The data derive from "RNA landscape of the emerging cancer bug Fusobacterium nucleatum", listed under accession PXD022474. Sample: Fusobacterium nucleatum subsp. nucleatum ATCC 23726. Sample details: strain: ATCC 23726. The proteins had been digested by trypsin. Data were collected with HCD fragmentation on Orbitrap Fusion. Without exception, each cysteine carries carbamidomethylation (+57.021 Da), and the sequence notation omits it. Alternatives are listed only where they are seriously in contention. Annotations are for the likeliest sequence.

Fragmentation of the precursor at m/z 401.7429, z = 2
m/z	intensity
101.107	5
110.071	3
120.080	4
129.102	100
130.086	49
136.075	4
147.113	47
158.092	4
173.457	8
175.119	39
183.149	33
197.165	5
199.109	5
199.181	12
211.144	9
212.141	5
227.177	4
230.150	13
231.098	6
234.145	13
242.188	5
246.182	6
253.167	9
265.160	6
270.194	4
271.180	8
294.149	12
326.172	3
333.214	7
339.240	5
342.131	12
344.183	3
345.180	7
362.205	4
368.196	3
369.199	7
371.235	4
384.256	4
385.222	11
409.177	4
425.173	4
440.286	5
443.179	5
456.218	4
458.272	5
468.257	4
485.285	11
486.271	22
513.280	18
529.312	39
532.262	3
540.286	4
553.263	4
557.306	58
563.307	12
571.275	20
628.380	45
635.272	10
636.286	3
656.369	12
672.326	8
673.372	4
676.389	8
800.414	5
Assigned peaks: 101.107 immonium K | 129.102 y1-H2O | 130.086 y1-NH3 | 147.113 y1 | 246.182 y2 | 253.167 b2-NH3 | 270.194 b2 | 368.196 b3-NH3 | 385.222 b3 | 458.272 a4 | 468.257 b4-H2O | 486.271 b4 | 529.312 a5 | 540.286 b5-NH3 | 557.306 b5 | 628.380 a6 | 656.369 b6
Proposed sequence: LRDTAVK [likely, 65%] / something unlisted [unlikely, 35%]